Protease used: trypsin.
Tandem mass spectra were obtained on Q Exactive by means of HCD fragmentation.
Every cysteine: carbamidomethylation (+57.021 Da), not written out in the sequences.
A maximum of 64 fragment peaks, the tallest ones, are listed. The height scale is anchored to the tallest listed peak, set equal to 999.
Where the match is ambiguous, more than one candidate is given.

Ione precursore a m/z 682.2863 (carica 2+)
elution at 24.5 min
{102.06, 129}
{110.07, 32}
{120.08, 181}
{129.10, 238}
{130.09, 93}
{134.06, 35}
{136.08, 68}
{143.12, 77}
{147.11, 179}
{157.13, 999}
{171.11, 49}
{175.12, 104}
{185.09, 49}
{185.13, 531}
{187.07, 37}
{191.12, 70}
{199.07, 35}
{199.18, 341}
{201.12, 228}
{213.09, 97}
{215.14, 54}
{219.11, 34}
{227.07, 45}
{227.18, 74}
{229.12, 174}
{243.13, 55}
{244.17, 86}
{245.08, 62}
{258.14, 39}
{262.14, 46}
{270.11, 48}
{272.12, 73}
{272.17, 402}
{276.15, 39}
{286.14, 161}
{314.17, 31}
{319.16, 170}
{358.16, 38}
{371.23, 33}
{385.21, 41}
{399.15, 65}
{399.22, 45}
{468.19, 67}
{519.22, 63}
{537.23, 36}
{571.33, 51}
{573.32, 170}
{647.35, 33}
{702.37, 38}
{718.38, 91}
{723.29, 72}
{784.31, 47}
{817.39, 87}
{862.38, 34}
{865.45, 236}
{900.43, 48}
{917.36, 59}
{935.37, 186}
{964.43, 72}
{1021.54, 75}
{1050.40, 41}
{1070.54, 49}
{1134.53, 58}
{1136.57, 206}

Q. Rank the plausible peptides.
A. AIEDPDGEW(diox)GDK
Assignment confidence: fairly confident, 90%

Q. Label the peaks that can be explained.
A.
147.11 → y1+
262.14 → y2+
319.16 → y3+
537.23 → y4+
723.29 → y6+
935.37 → y8+
468.19 → y8++
1050.40 → y9+
185.13 → b2+
314.17 → b3+
129.10 → y1-H2O+
130.09 → y1-NH3+
519.22 → y4-H2O+
917.36 → y8-H2O+
157.13 → a2+
270.11 → internal PDG
358.16 → internal IED
399.15 → internal PDGE
102.06 → E immonium